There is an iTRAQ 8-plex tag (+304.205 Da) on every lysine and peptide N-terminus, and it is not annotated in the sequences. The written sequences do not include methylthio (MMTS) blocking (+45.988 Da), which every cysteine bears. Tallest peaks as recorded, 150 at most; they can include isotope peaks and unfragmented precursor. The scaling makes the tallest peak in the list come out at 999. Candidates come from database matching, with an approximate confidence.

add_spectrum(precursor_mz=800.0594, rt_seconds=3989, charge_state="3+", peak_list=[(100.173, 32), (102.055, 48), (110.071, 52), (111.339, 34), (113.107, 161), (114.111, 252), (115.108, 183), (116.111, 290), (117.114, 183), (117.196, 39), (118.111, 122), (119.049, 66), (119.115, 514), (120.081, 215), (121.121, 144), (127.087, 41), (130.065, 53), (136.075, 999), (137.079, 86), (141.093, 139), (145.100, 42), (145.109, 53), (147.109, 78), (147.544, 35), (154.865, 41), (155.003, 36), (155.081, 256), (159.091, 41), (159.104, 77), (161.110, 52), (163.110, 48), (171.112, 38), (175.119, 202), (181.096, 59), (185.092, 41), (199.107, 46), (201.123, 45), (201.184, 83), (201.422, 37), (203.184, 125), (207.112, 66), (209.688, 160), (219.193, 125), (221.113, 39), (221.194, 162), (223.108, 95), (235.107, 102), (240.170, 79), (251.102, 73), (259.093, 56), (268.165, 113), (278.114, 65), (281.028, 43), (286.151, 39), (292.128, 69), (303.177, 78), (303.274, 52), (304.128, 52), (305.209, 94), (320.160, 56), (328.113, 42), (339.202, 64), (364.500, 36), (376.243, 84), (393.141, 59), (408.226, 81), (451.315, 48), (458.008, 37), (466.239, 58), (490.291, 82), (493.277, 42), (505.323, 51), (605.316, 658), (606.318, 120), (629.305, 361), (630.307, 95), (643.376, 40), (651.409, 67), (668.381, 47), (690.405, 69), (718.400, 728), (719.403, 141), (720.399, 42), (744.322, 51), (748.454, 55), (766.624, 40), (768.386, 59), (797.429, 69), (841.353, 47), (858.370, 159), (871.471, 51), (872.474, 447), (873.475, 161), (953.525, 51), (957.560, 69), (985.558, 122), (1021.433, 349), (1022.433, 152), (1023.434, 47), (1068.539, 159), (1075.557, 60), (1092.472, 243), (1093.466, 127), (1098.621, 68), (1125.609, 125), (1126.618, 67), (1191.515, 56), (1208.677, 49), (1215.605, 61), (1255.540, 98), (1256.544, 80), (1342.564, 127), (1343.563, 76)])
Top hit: ANDLPGLASYAYNDYYQR
ID confidence: confident, 99%
Formula: C101[13C]7H156N27[15N]O34
Calculated mass: 2397.1544 Da
Mass error: +0.8 ppm
Share of listed intensity explained: 70%
Identified fragments: [(113.11, "reporter"), (114.11, "reporter"), (115.11, "reporter"), (116.11, "reporter"), (117.11, "reporter"), (118.11, "reporter"), (119.12, "reporter"), (121.12, "reporter"), (127.09, "internal PG-CO"), (136.08, "imm(Y)"), (137.08, "imm(Y) 13C"), (155.08, "internal PG"), (171.11, "internal GL"), (175.12, "y1"), (207.11, "internal YA-CO"), (223.11, "internal SY-CO"), (235.11, "internal YA"), (251.10, "internal SY"), (268.17, "internal LPG"), (278.11, "internal YN"), (286.15, "y2-NH3"), (292.13, "internal YQ"), (303.18, "y2"), (305.21, "tag ion"), (339.20, "internal PGLA"), (393.14, "internal YND"), (466.24, "y3"), (490.29, "b2"), (605.32, "b3"), (606.32, "b3 13C"), (629.31, "y4"), (630.31, "y4 13C"), (690.41, "a4"), (718.40, "b4"), (719.40, "b4 13C"), (744.32, "y5"), (858.37, "y6"), (872.47, "b6"), (873.48, "b6 13C"), (957.56, "a7"), (985.56, "b7"), (1021.43, "y7"), (1022.43, "y7 13C"), (1023.43, "y7 13C2"), (1092.47, "y8"), (1093.47, "y8 13C"), (1125.61, "b9-H2O"), (1126.62, "b9-H2O 13C"), (1255.54, "y9"), (1256.54, "y9 13C"), (1342.56, "y10"), (1343.56, "y10 13C")]

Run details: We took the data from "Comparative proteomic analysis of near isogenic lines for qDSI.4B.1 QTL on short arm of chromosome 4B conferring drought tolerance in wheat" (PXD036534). Source organism: Triticum aestivum. The sample: strain: near-isogenic line pair qDSI.4B.1-8; material: flag leaf; time: 7 days after anthesis; fraction: 8. Digested with trypsin. The instrument was Q Exactive HF.